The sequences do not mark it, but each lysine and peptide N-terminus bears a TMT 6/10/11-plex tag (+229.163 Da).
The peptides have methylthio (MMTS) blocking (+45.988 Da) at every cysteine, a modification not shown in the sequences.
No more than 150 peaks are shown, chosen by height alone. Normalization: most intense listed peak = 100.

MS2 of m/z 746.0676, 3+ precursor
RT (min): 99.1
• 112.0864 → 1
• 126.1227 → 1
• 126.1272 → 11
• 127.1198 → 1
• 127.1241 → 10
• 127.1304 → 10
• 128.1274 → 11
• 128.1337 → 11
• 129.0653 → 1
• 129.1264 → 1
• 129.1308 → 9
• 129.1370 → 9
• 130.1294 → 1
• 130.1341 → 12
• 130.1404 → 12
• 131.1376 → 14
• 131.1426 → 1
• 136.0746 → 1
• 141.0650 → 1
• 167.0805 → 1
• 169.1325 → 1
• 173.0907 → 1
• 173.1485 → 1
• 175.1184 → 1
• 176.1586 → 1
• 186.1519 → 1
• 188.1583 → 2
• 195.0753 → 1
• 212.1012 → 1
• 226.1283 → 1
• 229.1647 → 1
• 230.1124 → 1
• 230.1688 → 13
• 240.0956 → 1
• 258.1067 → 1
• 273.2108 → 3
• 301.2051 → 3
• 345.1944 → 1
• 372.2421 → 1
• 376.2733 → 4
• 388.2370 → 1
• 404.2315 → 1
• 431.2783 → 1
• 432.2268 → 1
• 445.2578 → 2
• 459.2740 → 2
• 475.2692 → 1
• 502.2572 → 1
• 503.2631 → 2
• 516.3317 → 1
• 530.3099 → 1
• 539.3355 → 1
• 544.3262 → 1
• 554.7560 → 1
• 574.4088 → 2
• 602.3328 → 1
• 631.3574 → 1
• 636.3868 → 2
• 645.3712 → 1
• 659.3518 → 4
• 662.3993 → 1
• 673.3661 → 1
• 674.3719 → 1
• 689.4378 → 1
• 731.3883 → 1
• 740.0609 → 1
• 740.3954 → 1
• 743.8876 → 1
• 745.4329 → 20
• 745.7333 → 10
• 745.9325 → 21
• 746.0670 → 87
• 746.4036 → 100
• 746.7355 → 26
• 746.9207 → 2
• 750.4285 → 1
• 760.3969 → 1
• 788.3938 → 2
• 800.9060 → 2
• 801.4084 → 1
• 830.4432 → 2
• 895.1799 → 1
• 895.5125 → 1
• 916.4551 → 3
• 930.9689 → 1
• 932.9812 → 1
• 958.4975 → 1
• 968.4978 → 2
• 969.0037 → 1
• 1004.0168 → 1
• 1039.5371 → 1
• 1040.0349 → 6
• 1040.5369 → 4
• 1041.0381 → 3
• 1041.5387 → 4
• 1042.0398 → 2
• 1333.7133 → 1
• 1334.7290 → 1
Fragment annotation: y1 +K = 376.2733, y2 +Y = 539.3355, y3 +P = 636.3868, y4 +N = 750.4285, y14++ = 932.9812, y15++ +A = 968.4978, b1 +A = 301.2051, b2 +A = 372.2421, b3 +S = 459.2740, b4 +A = 530.3099, b5 +E = 659.3518, b6 +E = 788.3938, b7 +Q = 916.4551, b12++ = 743.8876, b13++ +N = 800.9060, b15++ +PY = 930.9689, y5-NH3++ = 445.2578, a1 = 273.2108, a3 = 431.2783, a5 = 631.3574, a6 = 760.3969, precursor-H2O+++ = 740.0609, precursor+++ = 746.0670, internal AT = 173.0907, internal NP = 212.1012, internal ASA = 230.1124, internal EQ-H2O = 240.0956, internal EQ = 258.1067, imm. R-NH3 = 112.0864, imm. Y = 136.0746, cleaved tag = 230.1688, reporter ion = 126.1227, reporter ion = 126.1272, reporter ion = 127.1198, reporter ion = 127.1241, reporter ion = 127.1304, reporter ion = 128.1274, reporter ion = 128.1337, reporter ion = 129.1264, reporter ion = 129.1308, reporter ion = 129.1370, reporter ion = 130.1294, reporter ion = 130.1341, reporter ion = 130.1404, reporter ion = 131.1376, reporter ion = 131.1426, precursor-H2O+++ isotope = 740.3954, precursor+++ isotope = 746.4036, precursor+++ 2nd isotope = 746.7355, b13++ isotope = 801.4084, y15++ isotope = 969.0037
ID: AASAEEQATIERNPYK - firm, 99%
Calculated mass: 2235.1901 Da
Precursor error: -4.1 ppm
Organism: Rattus norvegicus
Measured neutral mass: 2235.181 Da

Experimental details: The study's record names Mus musculus and Rattus norvegicus. Proteolysis: trypsin. Mass spectrometer: Q Exactive HF.